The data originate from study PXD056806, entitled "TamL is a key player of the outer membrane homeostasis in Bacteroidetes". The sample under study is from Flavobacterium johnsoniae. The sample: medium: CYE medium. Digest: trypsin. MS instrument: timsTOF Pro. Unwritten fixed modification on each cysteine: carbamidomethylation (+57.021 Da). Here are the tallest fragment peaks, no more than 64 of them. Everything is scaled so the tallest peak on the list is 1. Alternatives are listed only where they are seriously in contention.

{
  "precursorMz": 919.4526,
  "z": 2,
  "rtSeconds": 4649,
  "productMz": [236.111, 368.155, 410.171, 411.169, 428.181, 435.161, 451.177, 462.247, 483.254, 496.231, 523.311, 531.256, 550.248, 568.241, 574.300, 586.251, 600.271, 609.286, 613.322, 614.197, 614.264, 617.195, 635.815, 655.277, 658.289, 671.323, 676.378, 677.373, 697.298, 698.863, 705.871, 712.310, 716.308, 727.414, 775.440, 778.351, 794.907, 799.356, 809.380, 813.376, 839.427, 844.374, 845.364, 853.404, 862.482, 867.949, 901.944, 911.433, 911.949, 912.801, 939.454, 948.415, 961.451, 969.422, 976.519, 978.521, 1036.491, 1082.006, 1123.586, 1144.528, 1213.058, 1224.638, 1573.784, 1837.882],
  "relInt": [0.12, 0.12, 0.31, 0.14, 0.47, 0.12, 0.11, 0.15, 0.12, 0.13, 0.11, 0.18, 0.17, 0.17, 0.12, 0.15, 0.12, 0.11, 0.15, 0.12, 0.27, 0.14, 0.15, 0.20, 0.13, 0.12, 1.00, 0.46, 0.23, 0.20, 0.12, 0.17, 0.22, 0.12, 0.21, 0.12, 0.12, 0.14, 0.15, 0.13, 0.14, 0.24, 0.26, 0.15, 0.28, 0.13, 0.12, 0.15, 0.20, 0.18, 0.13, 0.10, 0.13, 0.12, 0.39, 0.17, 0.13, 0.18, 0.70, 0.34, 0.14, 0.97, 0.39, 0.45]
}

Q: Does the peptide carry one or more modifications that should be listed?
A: No modification to report.

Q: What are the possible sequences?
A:
- YTYWTFGGSVPGSFIR (0.99)

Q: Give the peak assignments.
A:
410.171,b3-H2O
428.181,b3
614.264,b4
676.378,y6
697.298,b5-H2O
705.871,y13++
775.440,y7
844.374,b6-H2O
862.482,y8
976.519,y10
1123.586,y11
1144.528,b10-H2O
1224.638,y12
1573.784,y14
1837.882,parent